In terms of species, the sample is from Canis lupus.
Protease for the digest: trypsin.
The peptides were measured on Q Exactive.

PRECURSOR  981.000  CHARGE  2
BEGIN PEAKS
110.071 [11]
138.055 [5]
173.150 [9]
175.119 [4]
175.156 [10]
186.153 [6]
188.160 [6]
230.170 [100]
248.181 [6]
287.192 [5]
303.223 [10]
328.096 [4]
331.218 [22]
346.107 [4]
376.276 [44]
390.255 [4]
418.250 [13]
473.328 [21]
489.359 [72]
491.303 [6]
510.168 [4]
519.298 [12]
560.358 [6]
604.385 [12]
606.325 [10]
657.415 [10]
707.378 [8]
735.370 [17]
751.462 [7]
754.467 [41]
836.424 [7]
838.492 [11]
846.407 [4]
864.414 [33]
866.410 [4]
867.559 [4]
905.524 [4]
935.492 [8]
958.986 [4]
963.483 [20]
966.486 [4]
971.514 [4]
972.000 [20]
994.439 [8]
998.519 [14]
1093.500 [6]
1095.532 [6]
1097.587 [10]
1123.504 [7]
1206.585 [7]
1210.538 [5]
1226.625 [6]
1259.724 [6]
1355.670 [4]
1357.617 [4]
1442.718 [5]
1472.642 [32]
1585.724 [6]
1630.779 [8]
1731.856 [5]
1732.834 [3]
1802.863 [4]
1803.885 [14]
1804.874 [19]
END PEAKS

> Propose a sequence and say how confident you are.
[TMT6plex]-TSTSEEVC[Carbamidomethyl]SFDLK[TMT6plex]
Confidence: high, 99%

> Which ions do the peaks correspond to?
376.28  y1 +K[TMT6plex]
489.36  y2 +L
604.39  y3 +D
751.46  y4 +F
838.49  y5 +S
998.52  y6 +C[Carbamidomethyl]
1097.59  y7 +V
1226.63  y8 +E
1355.67  y9 +E
1630.78  y12 +STS
331.22  b1 +[TMT6plex]-T
418.25  b2 +S
519.30  b3 +T
606.33  b4 +S
735.37  b5 +E
864.41  b6 +E
963.48  b7 +V
1123.50  b8 +C[Carbamidomethyl]
1210.54  b9 +S
1357.62  b10 +F
1472.64  b11 +D
1585.72  b12 +L
846.41  b6-H2O
303.22  a1
390.26  a2
491.30  a3
707.38  a5
836.42  a6
935.49  a7
972.00  p-H2O++
510.17  int. C[Carbamidomethyl]SFD
230.17  intact tag

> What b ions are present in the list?
b1, b2, b3, b4, b5, b6, b7, b8, b9, b10, b11 and b12.

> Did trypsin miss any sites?
No missed cleavages.

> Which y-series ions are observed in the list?
y1, y2, y3, y4, y5, y6, y7, y8, y9 and y12.